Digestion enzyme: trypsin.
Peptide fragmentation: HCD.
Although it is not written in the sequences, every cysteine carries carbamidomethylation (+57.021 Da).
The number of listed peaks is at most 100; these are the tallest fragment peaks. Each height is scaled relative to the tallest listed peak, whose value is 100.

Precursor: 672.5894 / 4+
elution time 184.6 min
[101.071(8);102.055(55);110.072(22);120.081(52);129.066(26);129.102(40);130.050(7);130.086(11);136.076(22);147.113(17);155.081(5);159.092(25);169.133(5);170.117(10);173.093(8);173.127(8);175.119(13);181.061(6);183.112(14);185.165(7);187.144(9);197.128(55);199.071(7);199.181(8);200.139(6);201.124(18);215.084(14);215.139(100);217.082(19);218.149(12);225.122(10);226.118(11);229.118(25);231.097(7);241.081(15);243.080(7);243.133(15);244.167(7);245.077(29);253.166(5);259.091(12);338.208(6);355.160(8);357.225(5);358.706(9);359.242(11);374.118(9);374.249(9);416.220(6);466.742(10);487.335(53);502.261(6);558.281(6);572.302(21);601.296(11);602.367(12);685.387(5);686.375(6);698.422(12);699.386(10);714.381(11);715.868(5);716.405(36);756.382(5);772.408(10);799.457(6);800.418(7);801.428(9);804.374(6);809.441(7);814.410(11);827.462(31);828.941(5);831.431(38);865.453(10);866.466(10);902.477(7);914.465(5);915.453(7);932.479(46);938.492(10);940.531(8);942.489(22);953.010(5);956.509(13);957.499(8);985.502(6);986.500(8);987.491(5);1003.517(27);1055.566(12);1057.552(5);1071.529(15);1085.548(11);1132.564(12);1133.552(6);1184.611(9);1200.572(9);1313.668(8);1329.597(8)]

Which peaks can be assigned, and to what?
  147.113 y1 +K
  218.149 y2 +A
  374.249 y3 +R
  487.335 y4 +L
  602.367 y5 +D
  716.405 y6 +N
  358.706 y6(2+)
  831.431 y7 +D
  416.220 y7(2+)
  932.479 y8 +T
  466.742 y8(2+)
  1003.517 y9 +A
  502.261 y9(2+)
  1132.564 y10 +E
  243.133 b2 +EI
  956.509 b8
  129.102 y1-H2O
  130.086 y1-NH3
  200.139 y2-H2O
  201.124 y2-NH3
  357.225 y3-NH3
  814.410 y7-NH3
  914.465 y8-H2O
  915.453 y8-NH3
  985.502 y9-H2O
  225.122 b2-H2O
  338.208 b3-H2O
  938.492 b8-H2O
  102.055 a1
  215.139 a2
  155.081 AT-H2O internal
  173.093 AT internal
  199.071 ES-H2O internal
  217.082 ES internal
  229.118 LD internal
  231.097 EE-CO internal
  241.081 EE-H2O internal
  245.077 DE internal
  259.091 EE internal
  374.118 DEE internal

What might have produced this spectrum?
EILDESLRLLDEEEATDNDLRAK
P(correct): 99%

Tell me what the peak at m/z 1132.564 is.
The peak at m/z 1132.564 belongs to y10, i.e. the last 10 residues (EATDNDLRAK), charge 1+.

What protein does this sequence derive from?
Programmed cell death 6-interacting protein (PDCD6IP, Q8WUM4), residues 449 to 471.